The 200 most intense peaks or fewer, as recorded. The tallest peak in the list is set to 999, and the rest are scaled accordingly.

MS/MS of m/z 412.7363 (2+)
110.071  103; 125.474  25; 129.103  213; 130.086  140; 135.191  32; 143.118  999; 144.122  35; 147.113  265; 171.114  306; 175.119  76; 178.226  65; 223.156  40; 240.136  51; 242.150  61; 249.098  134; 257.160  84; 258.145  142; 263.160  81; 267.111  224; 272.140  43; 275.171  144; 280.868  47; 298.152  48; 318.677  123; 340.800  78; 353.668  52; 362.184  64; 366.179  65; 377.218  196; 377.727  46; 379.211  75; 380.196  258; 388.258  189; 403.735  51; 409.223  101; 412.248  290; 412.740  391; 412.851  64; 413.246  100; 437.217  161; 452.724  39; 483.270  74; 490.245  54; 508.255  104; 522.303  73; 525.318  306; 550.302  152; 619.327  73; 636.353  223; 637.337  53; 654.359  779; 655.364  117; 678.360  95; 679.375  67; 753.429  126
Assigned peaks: y1 (147.113) | y2 (275.171) | y3 (388.258) | y4 (525.318) | y4++ (263.160) | y5 (654.359) | y6 (753.429) | y6++ (377.218) | b2 (171.114) | b4 (437.217) | b5 (550.302) | b6 (678.360) | y1-H2O (129.103) | y1-NH3 (130.086) | y2-H2O (257.160) | y2-NH3 (258.145) | y5-H2O (636.353) | y5-NH3 (637.337) | y5-H2O++ (318.677) | a2 (143.118) | a4 (409.223) | a5 (522.303) | p-H2O++ (403.735) | p++ (412.740) | int IQ (242.150) | int EH-H2O (249.098) | int EH (267.111) | int EHI-H2O (362.184) | int VEH (366.179) | int HIQ (379.211) | int EHI (380.196) | int EHIQ (508.255) | imm(H) (110.071) | a2 iso1 (144.122) | p++ iso1 (413.246) | y5 iso1 (655.364)
Putative peptide: AVEHIQK, probability 99%
Modified residues: none; Calculated mass: 823.4552 Da; Precursor mass error: +3.4 ppm; Intensity explained: 84%; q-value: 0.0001; Order not shown by the fragments: none

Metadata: The peptides come from proteins digested with trypsin. Instrument = Orbitrap Fusion Lumos; fragmentation = HCD.